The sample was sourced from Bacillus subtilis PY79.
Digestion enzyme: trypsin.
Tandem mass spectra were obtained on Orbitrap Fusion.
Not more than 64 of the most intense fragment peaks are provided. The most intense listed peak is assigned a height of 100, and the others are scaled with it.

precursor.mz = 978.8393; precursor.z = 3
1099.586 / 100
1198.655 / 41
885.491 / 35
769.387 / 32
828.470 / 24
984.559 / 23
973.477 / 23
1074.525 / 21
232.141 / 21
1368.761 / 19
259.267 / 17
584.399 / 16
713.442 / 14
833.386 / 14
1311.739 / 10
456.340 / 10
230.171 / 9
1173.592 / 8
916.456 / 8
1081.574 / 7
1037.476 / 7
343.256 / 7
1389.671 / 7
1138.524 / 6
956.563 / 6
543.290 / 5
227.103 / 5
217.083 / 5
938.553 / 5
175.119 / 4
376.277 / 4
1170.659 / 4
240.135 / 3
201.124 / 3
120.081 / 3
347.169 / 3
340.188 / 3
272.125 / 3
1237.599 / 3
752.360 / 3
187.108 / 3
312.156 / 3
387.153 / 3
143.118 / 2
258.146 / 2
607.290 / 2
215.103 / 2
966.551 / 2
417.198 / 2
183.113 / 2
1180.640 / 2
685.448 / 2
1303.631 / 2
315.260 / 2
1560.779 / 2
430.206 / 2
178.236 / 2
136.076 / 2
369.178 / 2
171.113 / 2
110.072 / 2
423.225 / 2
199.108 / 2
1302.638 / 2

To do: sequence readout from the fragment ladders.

The precursor ion at m/z 978.8393 carries charge 3+, so its neutral mass is 2933.496 Da.

y-ion series, C-terminus onward, starting at 19.018 (water plus a proton):
y1 175.119: +156.101 = R
y2 232.141: +57.022 = G
y3 347.169: +115.028 = D
y5 607.290: +260.121 = a gap consistent with L/I + M(+15.99), or P + Y
y7 833.386: +226.096 = a gap consistent with E + P
y9 1037.476: +204.090 = a gap consistent with F + G
y10 1138.524: +101.048 = T
y11 1237.599: +99.075 = V
Beyond the last y ion, up to the whole peptide (MH+): 1696.90 = an unresolved gap

With a proton (1.007) as the starting point, the b ladder from the N-terminus reads:
b1 343.256: +342.249 = L/I with the terminal +229.16
b2 456.340: +113.084 = L/I
b3 584.399: +128.059 = Q
b4 713.442: +129.043 = E
b5 828.470: +115.028 = a mass that would fit D
b6 885.491: +57.021 = G
b7 984.559: +99.068 = V
b8 1099.586: +115.027 = a mass that would fit D
b9 1198.655: +99.069 = V
b10 1311.739: +113.084 = L/I
b11 1368.761: +57.022 = G

From b 1368.761, y 1237.599 and the neutral mass: 329.15 = an unresolved gap

Reading, N- to C-terminus: [+229.1629]-LLQE[gap 115.028]GV[gap 115.027]VLG[gap 329.15]VT[gap 204.090][gap 226.096][gap 260.121]DGR (unresolved stretches are given as masses). L is written for L/I.

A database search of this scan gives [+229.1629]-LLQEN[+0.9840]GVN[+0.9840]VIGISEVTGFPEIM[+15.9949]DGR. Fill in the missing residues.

N[+0.9840] accounts for the 115.028 gap (calc. 115.027).
N[+0.9840] accounts for the 115.027 gap (calc. 115.027).
ISE accounts for the 329.15 gap (calc. 329.159).
GF accounts for the 204.090 gap (calc. 204.090).
PE accounts for the 226.096 gap (calc. 226.095).
IM[+15.9949] accounts for the 260.121 gap (calc. 260.119).
Calculated mass 2933.489 Da; observed 2933.496 Da.

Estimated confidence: 99%
Peak annotations:
- 175.119: y1
- 232.141: y2
- 347.169: y3
- 607.290: y5
- 833.386: y7
- 417.198: y7++
- 1037.476: y9
- 1138.524: y10
- 1237.599: y11
- 343.256: b1
- 456.340: b2
- 584.399: b3
- 713.442: b4
- 828.470: b5
- 885.491: b6
- 984.559: b7
- 1099.586: b8
- 1198.655: b9
- 1311.739: b10
- 1368.761: b11
- 430.206: y4-CH4SO
- 543.290: y5-CH4SO
- 769.387: y7-CH4SO
- 916.456: y8-CH4SO
- 973.477: y9-CH4SO
- 1074.525: y10-CH4SO
- 1173.592: y11-CH4SO
- 1302.638: y12-CH4SO
- 1389.671: y13-CH4SO
- 966.551: b7-H2O
- 1081.574: b8-H2O
- 1180.640: b9-H2O
- 315.260: a1
- 685.448: a4
- 956.563: a7
- 1170.659: a9
- 143.118: internal IG-CO
- 171.113: internal IG
- 183.113: internal IS-H2O
- 187.108: internal VN[+0.9840]-CO
- 199.108: internal PE-CO
- 201.124: internal IS
- 215.103: internal VN[+0.9840]
- 217.083: internal SE
- 227.103: internal PE
- 240.135: internal GIS-H2O
- 258.146: internal GIS
- 272.125: internal N[+0.9840]GV
- 340.188: internal PEI
- 387.153: internal N[+0.9840]GVN[+0.9840]
- 120.081: imm F
- 230.171: whole tag
- 1303.631: y12-CH4SO isotope